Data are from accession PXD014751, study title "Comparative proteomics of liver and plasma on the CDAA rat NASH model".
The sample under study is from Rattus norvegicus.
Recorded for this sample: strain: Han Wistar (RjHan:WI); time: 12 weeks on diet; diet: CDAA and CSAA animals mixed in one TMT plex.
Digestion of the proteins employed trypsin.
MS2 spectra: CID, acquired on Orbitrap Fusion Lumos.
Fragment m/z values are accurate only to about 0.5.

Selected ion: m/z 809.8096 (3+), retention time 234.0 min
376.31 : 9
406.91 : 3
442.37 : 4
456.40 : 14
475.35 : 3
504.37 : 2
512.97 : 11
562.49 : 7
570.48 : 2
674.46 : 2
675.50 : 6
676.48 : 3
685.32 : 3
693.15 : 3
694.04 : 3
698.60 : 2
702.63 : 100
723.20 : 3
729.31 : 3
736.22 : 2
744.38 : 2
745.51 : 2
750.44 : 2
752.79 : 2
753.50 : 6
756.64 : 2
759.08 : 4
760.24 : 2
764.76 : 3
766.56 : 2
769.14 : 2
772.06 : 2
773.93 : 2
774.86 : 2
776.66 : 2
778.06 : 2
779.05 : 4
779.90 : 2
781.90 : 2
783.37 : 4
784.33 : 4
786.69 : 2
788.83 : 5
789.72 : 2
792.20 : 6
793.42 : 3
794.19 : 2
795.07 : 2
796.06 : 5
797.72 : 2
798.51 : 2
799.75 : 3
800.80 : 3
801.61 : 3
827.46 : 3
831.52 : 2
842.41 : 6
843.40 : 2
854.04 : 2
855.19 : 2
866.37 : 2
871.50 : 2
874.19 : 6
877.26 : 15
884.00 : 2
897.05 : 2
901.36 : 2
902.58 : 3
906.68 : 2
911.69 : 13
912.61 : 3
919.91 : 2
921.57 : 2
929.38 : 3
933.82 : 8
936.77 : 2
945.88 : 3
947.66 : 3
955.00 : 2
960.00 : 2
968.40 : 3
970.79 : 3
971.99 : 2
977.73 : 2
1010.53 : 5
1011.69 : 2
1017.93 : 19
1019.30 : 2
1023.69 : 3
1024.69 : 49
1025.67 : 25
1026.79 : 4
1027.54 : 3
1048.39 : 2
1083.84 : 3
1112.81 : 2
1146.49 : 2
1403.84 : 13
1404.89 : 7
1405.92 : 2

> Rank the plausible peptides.
(tmt)-LVQQNVIPPFC(cam)NLLSVK(tmt) - 99%

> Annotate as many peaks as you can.
376.31 y1
475.35 y2
562.49 y3
675.50 y4
902.58 y6
1403.84 y10
702.63 y10^2
759.08 y11^2
442.37 b2
911.69 b6
456.40 b6^2
1024.69 b7
512.97 b7^2
877.26 b13^2
933.82 b14^2
1017.93 b16-18^2
676.48 y4 13C
912.61 b6 13C
1025.67 b7 13C
1404.89 y10 13C

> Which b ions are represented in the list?
b2, b6, b7, b13 and b14.

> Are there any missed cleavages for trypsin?
None.

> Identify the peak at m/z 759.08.
The peak at m/z 759.08 is the ion y11^2, which here means the last 11 residues (IPPFCNLLSVK), charge 2+.

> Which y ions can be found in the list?
y1, y2, y3, y4, y6, y10 and y11.